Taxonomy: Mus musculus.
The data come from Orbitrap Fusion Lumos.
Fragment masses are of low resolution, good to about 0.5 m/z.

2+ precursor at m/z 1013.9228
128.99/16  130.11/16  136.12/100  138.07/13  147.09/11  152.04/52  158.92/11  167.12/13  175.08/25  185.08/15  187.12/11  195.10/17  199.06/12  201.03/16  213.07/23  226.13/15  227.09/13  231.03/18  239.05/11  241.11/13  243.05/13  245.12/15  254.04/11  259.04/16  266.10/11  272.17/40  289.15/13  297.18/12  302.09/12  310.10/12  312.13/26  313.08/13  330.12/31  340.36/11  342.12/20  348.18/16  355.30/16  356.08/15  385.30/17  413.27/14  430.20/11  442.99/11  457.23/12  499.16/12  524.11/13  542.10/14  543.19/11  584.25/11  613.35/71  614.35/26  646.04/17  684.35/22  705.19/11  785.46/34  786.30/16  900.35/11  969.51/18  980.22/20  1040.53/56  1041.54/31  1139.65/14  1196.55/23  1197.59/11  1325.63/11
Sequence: ETEEDEGVAS[+79.9663]DTAPMLPR (prob. 0.95)
Modifications: phosphorylation on S10 | Elemental formula: C79H128N21O37PS | Error: +3.6 ppm | Cleavages seen: 7 of 17 | Organism: Mus musculus | Observed mass: 2025.831 Da
Fragment matches: y1+ (175.08) | y2+ (272.17) | y3+ (385.30) | y5+ (613.35) | y6+ (684.35) | y7+ (785.46) | b2+ (231.03) | y9-H3PO4+ (969.51) | y10-H3PO4+ (1040.53) | y11-H3PO4+ (1139.65) | y12-H3PO4+ (1196.55) | y13-H3PO4+ (1325.63) | b2-H2O+ (213.07) | b3-H2O+ (342.12) | a6+ (705.19) | y8+ or y17-H3PO4++ (900.35) | y5+ 13C (614.35) | y7+ 13C (786.30) | y10-H3PO4+ 13C (1041.54) | y12-H3PO4+ 13C (1197.59)